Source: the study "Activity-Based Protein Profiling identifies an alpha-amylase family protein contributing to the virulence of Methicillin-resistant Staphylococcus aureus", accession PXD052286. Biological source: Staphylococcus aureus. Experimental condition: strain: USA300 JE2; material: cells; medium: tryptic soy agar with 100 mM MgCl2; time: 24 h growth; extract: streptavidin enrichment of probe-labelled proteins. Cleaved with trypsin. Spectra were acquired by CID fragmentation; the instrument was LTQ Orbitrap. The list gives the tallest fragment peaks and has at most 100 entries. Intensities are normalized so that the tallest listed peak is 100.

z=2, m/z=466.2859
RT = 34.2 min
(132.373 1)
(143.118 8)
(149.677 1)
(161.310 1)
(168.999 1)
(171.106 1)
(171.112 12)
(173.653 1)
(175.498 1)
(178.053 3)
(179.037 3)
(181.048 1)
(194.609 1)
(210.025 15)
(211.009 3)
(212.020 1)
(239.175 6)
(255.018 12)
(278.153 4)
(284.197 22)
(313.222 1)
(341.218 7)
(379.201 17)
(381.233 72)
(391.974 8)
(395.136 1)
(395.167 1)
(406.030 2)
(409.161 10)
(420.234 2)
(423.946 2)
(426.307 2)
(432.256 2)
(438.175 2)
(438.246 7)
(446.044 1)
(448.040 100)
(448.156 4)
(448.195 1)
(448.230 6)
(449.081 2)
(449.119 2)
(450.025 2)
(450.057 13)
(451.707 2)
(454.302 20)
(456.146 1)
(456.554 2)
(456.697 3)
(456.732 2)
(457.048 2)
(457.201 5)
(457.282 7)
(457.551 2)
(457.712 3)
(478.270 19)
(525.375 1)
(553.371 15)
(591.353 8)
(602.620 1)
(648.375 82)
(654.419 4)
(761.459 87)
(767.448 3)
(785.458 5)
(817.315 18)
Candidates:
1) GIIGLVTMK: 99%
PTMs: none | Monoisotopic mass: 930.5572 Da | Precursor error: +0.0 ppm | Backbone bonds with an ion: 7 of 8 | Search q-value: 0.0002 | Precursor neutral mass: 930.557 Da | Order not shown by the fragments: G1-I2
Identified fragments:
143.118 → a(2)
171.112 → b(2)
278.153 → y(2)
284.197 → b(3)
313.222 → a(4)
341.218 → b(4)
379.201 → y(3)
381.233 → y(7)^2+
426.307 → a(5)
454.302 → b(5)
457.282 → prec-H2O^2+
478.270 → y(4)
525.375 → a(6)
553.371 → b(6)
591.353 → y(5)
648.375 → y(6)
654.419 → b(7)
761.459 → y(7)
767.448 → b(8)-H2O
785.458 → b(8)